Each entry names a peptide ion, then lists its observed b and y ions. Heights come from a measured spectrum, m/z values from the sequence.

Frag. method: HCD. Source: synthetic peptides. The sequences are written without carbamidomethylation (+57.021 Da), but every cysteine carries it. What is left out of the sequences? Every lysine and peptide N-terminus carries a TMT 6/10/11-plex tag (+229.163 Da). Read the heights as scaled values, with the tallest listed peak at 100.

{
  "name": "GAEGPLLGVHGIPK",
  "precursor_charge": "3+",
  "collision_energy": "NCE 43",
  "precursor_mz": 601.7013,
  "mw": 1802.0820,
  "mzs": [287.19,358.23,376.28,390.75,473.33,487.27,544.29,580.83,586.41,609.35,641.35,643.43,754.43,780.49,867.51,924.54,1023.60],
  "intensities": [3,7,15,3,100,14,38,3,4,2,6,12,26,3,9,20,6],
  "label": ["b(1)","b(2)","y(1)","y(5)++","y(2)","b(3)","b(4)","b(10)++","y(3)","b(11)++","b(5)","y(4)","b(6)","y(5)","b(7)","b(8)","b(9)"]
}

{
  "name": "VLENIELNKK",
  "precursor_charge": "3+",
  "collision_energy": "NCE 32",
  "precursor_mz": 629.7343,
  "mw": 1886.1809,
  "mzs": [329.24,376.28,442.32,480.83,545.36,571.37,601.90,658.92,685.41,723.44,756.46,779.98,798.49,847.58,927.53],
  "intensities": [67,50,50,67,17,33,17,50,33,50,17,100,17,17,33],
  "label": ["b(1)","y(1)","b(2)","y(4)++","y(5)++","b(3)","y(6)++","y(7)++","b(4)","y(8)++","b(9)++","y(9)++","b(5)","y(3)","b(6)"]
}

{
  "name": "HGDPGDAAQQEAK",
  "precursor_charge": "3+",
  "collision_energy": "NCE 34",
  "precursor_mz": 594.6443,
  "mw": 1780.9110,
  "mzs": [270.14,318.67,347.18,352.71,367.23,376.28,404.69,424.25,440.21,447.31,475.73,539.28,539.76,576.36,603.79,668.31,693.35,704.41,808.38,832.47,879.42,903.51,950.45,1078.51],
  "intensities": [3,2,6,2,5,40,100,3,93,66,23,69,16,61,8,8,4,49,33,11,23,3,40,10],
  "label": ["b(3)++","b(4)++","b(5)++","y(4)++","b(1)","y(1)","b(6)++","b(2)","b(7)++","y(2)","b(8)++","b(3)","b(9)++","y(3)","b(10)++","b(11)++","b(5)","y(4)","b(6)","y(5)","b(7)","y(6)","b(8)","b(9)"]
}

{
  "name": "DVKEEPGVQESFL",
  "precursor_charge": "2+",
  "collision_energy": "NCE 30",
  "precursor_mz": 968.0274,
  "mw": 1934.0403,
  "mzs": [279.17,345.20,366.20,444.27,578.83,607.35,623.30,656.88,720.91,785.43,801.52,828.95,876.45,902.48,930.57,1005.49,1059.61,1156.66,1213.68,1312.75,1440.81,1491.79,1590.86],
  "intensities": [9,17,2,5,6,24,5,47,79,100,6,90,19,36,12,2,34,1,5,13,4,1,2],
  "label": ["y(2)","b(1)","y(3)","b(2)","b(6)++","b(7)++","y(5)","b(8)++","b(9)++","b(10)++","b(3)","b(11)++","y(8)","b(12)++","b(4)","y(9)","b(5)","b(6)","b(7)","b(8)","b(9)","y(11)","y(12)"]
}

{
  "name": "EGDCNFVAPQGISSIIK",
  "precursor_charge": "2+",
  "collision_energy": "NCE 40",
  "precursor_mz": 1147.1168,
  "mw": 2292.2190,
  "mzs": [359.21,376.28,416.23,489.36,531.26,602.44,689.48,691.29,776.51,805.33,889.59,946.61,952.40,1051.47,1074.67,1122.51,1171.72,1242.76,1341.83,1347.62,1404.64],
  "intensities": [27,88,7,53,88,14,18,17,28,76,6,14,100,64,4,51,40,12,2,3,3],
  "label": ["b(1)","y(1)","b(2)","y(2)","b(3)","y(3)","y(4)","b(4)","y(5)","b(5)","y(6)","y(7)","b(6)","b(7)","y(8)","b(8)","y(9)","y(10)","y(11)","b(10)","b(11)"]
}

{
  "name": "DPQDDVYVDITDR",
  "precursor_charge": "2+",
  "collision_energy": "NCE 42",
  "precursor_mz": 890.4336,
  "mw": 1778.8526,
  "mzs": [175.12,290.15,345.20,391.19,442.25,504.28,570.31,619.30,685.34,800.36,899.43,980.50,1062.49,1095.53,1210.56,1276.59,1435.67],
  "intensities": [81,6,100,8,4,55,6,5,11,32,11,10,4,6,2,3,9],
  "label": ["y(1)","y(2)","b(1)","y(3)","b(2)","y(4)","b(3)","y(5)","b(4)","b(5)","b(6)","y(8)","b(7)","y(9)","y(10)","b(9)","y(12)"]
}

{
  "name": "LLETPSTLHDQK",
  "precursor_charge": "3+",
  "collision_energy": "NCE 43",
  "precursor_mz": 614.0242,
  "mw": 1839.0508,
  "mzs": [343.25,376.28,378.71,456.34,504.33,585.38,619.36,686.43,756.42,869.50,870.51,971.56,1084.65],
  "intensities": [68,54,26,45,74,100,65,97,25,7,23,17,3],
  "label": ["b(1)","y(1)","y(4)++","b(2)","y(2)","b(3)","y(3)","b(4)","y(4)","y(5)","b(6)","b(7)","b(8)"]
}

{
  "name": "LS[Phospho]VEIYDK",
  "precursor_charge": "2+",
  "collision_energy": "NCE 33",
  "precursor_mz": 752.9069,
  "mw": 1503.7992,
  "mzs": [343.25,376.28,491.30,510.25,609.32,654.37,738.36,767.45,851.45,896.49,995.56,1129.54,1162.56],
  "intensities": [44,100,13,12,5,31,14,24,7,22,20,9,3],
  "label": ["b(1)","y(1)","y(2)","b(2)","b(3)","y(3)","b(4)","y(4)","b(5)","y(5)","y(6)","b(7)","y(7)"]
}

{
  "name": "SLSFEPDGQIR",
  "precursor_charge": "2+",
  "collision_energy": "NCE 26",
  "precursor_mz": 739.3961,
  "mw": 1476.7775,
  "mzs": [175.12,288.20,317.20,430.29,473.28,517.32,588.31,664.39,685.36,793.43,814.41,961.47,1005.51,1048.51,1062.53,1161.59,1190.59,1303.67],
  "intensities": [21,4,14,14,100,11,1,10,45,63,7,6,80,18,3,11,13,10],
  "label": ["y(1)","y(2)","b(1)","b(2)","y(4)","b(3)","y(5)","b(4)","y(6)","b(5)","y(7)","y(8)","b(7)","y(9)","b(8)","y(10)","b(9)","b(10)"]
}

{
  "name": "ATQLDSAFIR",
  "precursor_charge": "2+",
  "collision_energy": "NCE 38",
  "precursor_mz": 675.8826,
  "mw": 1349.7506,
  "mzs": [175.12,288.20,301.21,402.26,435.27,506.31,530.31,593.34,643.40,708.37,758.42,821.45,845.46,916.49,949.51,1050.56,1063.56,1176.65],
  "intensities": [57,7,28,16,3,5,28,100,11,8,57,8,15,33,7,15,17,7],
  "label": ["y(1)","y(2)","b(1)","b(2)","y(3)","y(4)","b(3)","y(5)","b(4)","y(6)","b(5)","y(7)","b(6)","b(7)","y(8)","y(9)","b(8)","b(9)"]
}

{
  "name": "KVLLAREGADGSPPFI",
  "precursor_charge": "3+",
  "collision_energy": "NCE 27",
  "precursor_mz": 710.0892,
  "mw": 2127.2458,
  "mzs": [132.10,279.17,294.22,376.22,400.29,456.84,473.28,560.31,634.93,698.96,756.47,784.98,828.50,877.02,999.08],
  "intensities": [4,1,1,9,3,2,71,1,1,2,12,5,100,2,10],
  "label": ["y(1)","y(2)","b(1)++","y(3)","b(3)++","b(4)++","y(4)","y(5)","b(7)++","b(9)++","b(10)++","b(11)++","b(12)++","b(13)++","b(15)++"]
}

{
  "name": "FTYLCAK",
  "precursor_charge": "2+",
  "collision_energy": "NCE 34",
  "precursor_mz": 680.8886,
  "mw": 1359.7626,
  "mzs": [376.28,377.24,447.31,478.29,607.34,641.35,720.43,754.43,883.49,914.46,984.54],
  "intensities": [64,96,59,64,100,73,62,54,41,24,54],
  "label": ["y(1)","b(1)","y(2)","b(2)","y(3)","b(3)","y(4)","b(4)","y(5)","b(5)","y(6)"]
}

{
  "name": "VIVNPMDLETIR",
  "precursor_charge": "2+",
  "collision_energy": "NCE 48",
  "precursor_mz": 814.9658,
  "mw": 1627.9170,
  "mzs": [175.12,288.20,329.24,389.25,442.32,518.29,541.39,631.38,655.43,746.40,883.53,974.50,998.55,1088.54,1187.61,1300.69],
  "intensities": [54,11,100,18,61,3,27,35,36,3,1,7,5,2,2,2],
  "label": ["y(1)","y(2)","b(1)","y(3)","b(2)","y(4)","b(3)","y(5)","b(4)","y(6)","b(6)","y(8)","b(7)","y(9)","y(10)","y(11)"]
}

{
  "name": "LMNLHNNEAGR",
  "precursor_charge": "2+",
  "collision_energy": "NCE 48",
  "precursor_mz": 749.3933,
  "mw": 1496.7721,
  "mzs": [175.12,232.14,303.18,343.25,419.74,432.22,474.29,476.77,546.26,588.34,660.31,701.42,797.36,910.45],
  "intensities": [40,8,28,69,5,7,43,6,8,100,10,39,7,3],
  "label": ["y(1)","y(2)","y(3)","b(1)","b(5)++","y(4)","b(2)","b(6)++","y(5)","b(3)","y(6)","b(4)","y(7)","y(8)"]
}